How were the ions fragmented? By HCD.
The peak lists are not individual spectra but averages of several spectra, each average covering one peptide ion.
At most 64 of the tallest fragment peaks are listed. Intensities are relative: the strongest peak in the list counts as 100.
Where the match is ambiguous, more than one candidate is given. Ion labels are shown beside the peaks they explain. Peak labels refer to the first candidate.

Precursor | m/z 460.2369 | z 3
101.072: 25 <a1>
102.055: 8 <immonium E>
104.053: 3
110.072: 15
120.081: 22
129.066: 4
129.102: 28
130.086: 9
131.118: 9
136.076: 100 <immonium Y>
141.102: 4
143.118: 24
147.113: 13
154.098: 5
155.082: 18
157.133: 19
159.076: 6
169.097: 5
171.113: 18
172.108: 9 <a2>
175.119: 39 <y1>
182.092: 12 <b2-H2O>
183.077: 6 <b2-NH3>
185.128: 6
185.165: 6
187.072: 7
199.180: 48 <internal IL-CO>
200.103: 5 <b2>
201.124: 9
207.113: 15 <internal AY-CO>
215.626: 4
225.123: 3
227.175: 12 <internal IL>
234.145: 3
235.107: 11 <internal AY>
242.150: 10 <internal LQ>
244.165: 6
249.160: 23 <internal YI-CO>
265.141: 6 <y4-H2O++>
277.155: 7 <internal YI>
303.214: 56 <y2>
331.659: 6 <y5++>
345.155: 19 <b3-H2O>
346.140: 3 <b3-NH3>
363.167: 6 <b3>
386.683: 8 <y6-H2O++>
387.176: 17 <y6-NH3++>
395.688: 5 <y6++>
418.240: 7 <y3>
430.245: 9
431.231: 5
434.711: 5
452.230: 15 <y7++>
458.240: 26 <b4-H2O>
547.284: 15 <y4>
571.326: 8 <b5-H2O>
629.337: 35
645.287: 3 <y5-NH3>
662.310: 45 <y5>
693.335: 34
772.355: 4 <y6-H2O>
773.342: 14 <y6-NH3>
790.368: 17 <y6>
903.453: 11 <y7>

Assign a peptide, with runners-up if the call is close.
QAYILQN(deam)EDKR, probability 99%

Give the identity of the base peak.
Ion immonium Y is the peak at m/z 136.076: the immonium ion of tyrosine.

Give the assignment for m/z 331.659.
m/z 331.659: y5++, the last 5 residues (NEDKR), charge 2+.

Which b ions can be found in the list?
b2 and b3.

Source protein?
Aerobic glycerol-3-phosphate dehydrogenase (glpD, P13035), residues 244 to 254.